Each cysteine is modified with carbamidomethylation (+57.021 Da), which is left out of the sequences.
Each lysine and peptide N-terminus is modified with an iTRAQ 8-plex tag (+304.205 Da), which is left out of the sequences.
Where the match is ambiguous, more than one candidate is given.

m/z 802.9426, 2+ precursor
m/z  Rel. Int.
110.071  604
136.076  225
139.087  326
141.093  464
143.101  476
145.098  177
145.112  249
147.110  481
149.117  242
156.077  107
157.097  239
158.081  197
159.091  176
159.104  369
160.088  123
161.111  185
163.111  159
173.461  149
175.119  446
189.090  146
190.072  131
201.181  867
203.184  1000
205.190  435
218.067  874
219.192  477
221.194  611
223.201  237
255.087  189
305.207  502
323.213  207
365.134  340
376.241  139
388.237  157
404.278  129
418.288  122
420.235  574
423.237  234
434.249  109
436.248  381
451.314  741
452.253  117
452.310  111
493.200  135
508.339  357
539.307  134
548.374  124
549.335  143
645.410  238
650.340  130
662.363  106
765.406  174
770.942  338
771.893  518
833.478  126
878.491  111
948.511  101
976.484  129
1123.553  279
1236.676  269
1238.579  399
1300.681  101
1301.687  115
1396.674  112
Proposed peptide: MLSEIM[+15.9949]EK
Confidence in the match: good
PTMs: oxidation on M6; Intensity explained: 13%; Bond coverage: 5 of 7; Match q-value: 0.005
Matched peaks: 305.207 -> cleaved tag, 436.248 -> b(1), 451.314 -> y(1), 549.335 -> b(2), 765.406 -> b(4), 770.942 -> parent-CH4SO^2, 878.491 -> b(5)

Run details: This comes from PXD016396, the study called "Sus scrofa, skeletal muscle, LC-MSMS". Species of origin: Sus scrofa domesticus. Weaned piglets were fed a control diet (1.31% lysine), a lysine-deficient diet (0.83%), or a lysine-deficient diet followed by rescue with the control level, to test whether satellite cells and the mTORC1 pathway mediate lysine-driven muscle growth. Longissimus dorsi muscle from day 28 was analysed by 8-plex iTRAQ proteomics, with the three diet groups multiplexed in each run. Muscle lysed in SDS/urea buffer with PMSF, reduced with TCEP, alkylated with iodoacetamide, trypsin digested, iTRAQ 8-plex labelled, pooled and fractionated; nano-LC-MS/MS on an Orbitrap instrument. Sample details: run type: fraction series; strain: Duroc x Landrace x Large White crossbred; material: longissimus dorsi skeletal muscle; multiplexed diets: control (1.31% lysine), lysine deficiency (0.83% lysine), lysine rescue, pooled reference; fraction: 14. The protease used was trypsin. Recorded with HCD fragmentation (instrument: Orbitrap Fusion).